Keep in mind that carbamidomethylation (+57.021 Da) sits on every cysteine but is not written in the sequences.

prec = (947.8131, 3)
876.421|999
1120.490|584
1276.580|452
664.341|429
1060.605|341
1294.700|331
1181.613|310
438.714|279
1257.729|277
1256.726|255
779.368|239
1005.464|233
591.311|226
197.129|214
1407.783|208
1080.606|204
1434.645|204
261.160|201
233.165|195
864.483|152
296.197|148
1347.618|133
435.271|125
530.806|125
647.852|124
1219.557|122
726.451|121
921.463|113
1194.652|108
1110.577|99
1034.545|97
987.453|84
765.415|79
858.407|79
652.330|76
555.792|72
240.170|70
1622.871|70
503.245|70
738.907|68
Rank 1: FIITLCHGPAALLSAGVDEPNGGDLFR with an M+1 precursor
Estimated confidence: high, 90%
Modifications: only the fixed ones | Theoretical neutral mass: 2839.4327 Da | Bonds covered: 8 of 26 | Neutral mass: 2840.417 Da (M+1 peak)
Ions assigned:
| m/z | ion |
|---|---|
| 233.17 | a2 |
| 261.16 | b2 |
| 435.27 | y3 |
| 555.79 | b10++ |
| 591.31 | b11++ |
| 647.85 | b12++ |
| 664.34 | y6 |
| 738.91 | b14-H2O++ |
| 858.41 | y8-NH3 |
| 987.45 | y9-NH3 |
| 1110.58 | b10 |
| 1181.61 | b11 |
| 1294.70 | b12 |
| 1407.78 | b13 |
| 1622.87 | b16 |

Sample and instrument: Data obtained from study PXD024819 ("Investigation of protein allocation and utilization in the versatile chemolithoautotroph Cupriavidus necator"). The origin of the sample is Cupriavidus necator H16. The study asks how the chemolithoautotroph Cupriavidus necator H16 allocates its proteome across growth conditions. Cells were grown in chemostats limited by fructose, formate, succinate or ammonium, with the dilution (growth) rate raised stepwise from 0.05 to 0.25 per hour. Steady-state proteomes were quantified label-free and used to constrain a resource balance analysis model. Experimental condition: strain: H16 (DSM 428); genome: GCA_000009285.2; material: whole cells; setting: chemostat steady state; medium: minimal medium, ammonium limitation (fructose carbon source); dilution rate: 0.25 per hour. Proteins were digested with trypsin. Fragmentation: HCD; instrument: Q Exactive HF.